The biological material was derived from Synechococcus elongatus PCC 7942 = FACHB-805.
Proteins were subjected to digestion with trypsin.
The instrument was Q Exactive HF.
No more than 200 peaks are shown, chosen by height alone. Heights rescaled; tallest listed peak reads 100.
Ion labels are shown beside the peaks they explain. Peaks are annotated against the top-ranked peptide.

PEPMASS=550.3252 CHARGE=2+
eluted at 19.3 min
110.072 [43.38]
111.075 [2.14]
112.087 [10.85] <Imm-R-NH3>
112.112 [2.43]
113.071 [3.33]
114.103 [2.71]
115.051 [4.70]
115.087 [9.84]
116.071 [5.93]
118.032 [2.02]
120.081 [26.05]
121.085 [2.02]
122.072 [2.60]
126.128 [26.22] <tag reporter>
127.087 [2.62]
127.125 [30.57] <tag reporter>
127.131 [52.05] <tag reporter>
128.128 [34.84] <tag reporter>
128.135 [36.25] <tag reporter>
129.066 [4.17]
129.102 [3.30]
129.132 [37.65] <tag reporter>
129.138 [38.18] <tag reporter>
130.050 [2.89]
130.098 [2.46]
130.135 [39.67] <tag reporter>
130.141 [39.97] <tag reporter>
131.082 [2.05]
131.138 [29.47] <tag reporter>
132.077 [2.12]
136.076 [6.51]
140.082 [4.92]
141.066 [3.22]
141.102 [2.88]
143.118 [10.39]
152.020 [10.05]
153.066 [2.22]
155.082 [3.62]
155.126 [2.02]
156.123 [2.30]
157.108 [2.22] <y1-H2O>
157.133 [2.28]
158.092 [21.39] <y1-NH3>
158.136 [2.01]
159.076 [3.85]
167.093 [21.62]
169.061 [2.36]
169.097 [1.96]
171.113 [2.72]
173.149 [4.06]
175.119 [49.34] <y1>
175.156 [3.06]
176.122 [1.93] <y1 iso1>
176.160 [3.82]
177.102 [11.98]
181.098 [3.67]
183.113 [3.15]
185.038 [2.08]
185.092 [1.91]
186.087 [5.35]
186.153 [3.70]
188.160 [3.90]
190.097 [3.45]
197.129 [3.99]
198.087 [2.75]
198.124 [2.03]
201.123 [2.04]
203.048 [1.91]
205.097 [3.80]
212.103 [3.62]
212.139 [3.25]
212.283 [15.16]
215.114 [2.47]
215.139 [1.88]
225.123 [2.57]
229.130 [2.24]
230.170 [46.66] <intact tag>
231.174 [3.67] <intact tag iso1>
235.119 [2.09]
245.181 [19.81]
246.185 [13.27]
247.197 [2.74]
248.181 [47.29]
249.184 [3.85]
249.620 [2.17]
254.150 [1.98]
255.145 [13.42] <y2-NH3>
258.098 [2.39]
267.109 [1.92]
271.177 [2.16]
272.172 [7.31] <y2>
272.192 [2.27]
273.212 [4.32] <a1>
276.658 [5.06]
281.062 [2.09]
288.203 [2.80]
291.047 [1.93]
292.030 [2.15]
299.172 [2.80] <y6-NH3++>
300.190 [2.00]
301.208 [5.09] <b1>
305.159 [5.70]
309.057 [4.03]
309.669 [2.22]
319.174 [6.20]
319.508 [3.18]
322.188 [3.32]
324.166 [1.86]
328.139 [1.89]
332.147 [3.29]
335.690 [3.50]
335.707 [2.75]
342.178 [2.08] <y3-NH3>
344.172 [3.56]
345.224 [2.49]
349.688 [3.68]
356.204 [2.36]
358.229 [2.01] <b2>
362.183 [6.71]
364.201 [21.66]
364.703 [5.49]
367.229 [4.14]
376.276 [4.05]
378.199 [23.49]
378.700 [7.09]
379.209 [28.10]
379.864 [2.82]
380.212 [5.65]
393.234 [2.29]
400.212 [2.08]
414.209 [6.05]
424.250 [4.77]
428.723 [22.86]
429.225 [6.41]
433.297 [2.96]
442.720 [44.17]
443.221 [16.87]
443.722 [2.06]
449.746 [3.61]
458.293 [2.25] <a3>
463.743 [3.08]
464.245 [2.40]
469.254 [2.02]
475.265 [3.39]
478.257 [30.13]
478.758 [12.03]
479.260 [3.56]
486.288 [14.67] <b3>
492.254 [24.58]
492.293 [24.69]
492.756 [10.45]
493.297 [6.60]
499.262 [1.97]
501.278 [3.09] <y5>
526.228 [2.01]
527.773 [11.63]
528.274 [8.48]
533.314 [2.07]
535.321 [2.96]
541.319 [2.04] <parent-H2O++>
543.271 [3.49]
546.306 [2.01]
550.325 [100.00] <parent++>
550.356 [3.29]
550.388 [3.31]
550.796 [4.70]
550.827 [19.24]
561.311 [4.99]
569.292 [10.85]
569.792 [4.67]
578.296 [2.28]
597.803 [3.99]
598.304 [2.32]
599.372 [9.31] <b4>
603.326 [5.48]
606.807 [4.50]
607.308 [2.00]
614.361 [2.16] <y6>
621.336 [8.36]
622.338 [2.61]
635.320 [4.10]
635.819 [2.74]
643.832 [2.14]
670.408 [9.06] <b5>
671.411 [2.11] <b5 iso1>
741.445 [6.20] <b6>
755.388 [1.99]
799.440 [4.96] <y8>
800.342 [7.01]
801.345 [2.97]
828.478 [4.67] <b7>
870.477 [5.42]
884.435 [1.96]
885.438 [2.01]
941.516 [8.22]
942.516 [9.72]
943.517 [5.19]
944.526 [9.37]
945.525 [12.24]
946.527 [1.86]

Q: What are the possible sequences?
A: [+229.1629]-AGQIAASPR
Certainty: 99%

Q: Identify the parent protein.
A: Photosystem I iron-sulfur center (psaC, Q31QV2), residues 36 to 44.

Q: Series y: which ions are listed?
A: y1, y2, y5, y6 and y8.

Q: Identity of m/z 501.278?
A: Ion: y5. m/z: 501.278. Corresponds to the last 5 residues (AASPR), charge 1+.

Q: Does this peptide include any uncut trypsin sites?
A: No missed sites.